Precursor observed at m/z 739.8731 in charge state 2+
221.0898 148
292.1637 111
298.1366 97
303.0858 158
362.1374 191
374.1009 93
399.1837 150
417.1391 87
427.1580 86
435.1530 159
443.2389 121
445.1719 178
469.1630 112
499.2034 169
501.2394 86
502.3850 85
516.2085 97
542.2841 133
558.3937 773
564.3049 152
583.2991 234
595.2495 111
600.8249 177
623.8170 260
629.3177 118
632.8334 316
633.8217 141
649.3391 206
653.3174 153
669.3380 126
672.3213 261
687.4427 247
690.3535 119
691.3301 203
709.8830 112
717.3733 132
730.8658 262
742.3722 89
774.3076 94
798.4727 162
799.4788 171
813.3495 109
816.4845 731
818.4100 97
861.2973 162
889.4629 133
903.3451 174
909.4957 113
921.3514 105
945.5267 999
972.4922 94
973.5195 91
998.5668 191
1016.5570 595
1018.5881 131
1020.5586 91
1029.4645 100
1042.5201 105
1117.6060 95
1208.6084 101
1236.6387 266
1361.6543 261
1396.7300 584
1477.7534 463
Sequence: VN[+0.9840]M[+15.9949]TAEEEGLLKK
ID confidence: 0.99
Runners-up: -
Calculated mass: 1477.7334 Da; Precursor mass error: -1.2 ppm; Intensity explained: 49%; Backbone bonds with an ion: 8 of 12; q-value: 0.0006; Protein match: L-lactate dehydrogenase C chain (Ldhc, P00342)
Peak annotations: 362.1374 = b3, 435.1530 = int(N[+0.9840]M[+15.9949]TA), 445.1719 = b4-H2O, 516.2085 = b5-H2O, 558.3937 = y5, 600.8249 = y11-CH4SO²⁺, 623.8170 = y11-H2O²⁺, 632.8334 = y11²⁺, 687.4427 = y6, 690.3535 = y12²⁺, 730.8658 = p-H2O²⁺, 774.3076 = b7-H2O, 798.4727 = y7-H2O, 816.4845 = y7, 903.3451 = b8-H2O, 921.3514 = b8, 945.5267 = y8, 998.5668 = y9-H2O, 1016.5570 = y9, 1117.6060 = y10, 1361.6543 = y12-H2O

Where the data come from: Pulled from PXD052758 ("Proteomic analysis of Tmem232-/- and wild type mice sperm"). The sample derives from Mus musculus. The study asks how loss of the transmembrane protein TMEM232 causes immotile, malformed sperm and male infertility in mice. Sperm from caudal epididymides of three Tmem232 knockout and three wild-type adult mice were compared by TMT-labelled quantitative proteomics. Experimental condition: material: sperm from caudal epididymis; time: 8 weeks old; multiplexed genotypes: Tmem232 knockout and wild type. The digest was prepared with trypsin. What were the spectra measured on? timsTOF Pro. The software merged each recognised isotope cluster into one peak at charge 1.